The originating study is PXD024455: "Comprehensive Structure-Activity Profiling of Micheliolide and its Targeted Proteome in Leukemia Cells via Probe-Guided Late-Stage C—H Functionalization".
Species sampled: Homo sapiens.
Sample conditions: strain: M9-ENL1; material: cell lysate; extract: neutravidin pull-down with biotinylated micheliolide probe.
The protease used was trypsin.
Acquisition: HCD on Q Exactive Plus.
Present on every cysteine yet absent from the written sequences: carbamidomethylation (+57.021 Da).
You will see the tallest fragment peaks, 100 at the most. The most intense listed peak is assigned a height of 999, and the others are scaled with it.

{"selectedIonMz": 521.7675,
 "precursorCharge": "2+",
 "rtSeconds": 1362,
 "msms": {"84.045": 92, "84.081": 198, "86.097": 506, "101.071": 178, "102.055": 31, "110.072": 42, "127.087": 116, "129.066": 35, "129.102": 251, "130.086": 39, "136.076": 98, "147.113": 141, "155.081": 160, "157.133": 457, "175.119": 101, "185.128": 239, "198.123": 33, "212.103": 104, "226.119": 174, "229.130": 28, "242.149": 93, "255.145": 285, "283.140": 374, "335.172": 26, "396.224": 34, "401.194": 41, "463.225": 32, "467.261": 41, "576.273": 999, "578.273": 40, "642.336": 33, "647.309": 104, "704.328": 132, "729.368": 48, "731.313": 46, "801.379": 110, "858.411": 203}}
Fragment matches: y1 +R = 175.119, y5 = 463.225, y6 +P(+15.99) = 576.273, y7 +A = 647.309, y8 +G = 704.328, y9 +P = 801.379, y9^2 = 401.194, y10 +G = 858.411, b2 +AL = 185.128, b3 +G = 242.149, b5 +PG = 396.224, b6 +A = 467.261, a2 = 157.133, GA-28 internal = 101.071, GP-28 internal = 127.087, GA internal = 129.066, GP internal = 155.081, GPG internal = 212.103, PGA internal = 226.119, GPGA internal = 283.140, immonium L/I = 86.097
Peptide: ALGPGAP(+15.99)GGSSR, 90%
Modifications: oxidation on P7
Precursor mass error: +0.1 ppm
Intensity explained: 75%
Bonds covered: 7 of 11
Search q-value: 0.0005
Protein match: Immunoglobulin lambda-like polypeptide 1 (IGLL1, P15814)
Position in protein: 49-60
Taxon: Homo sapiens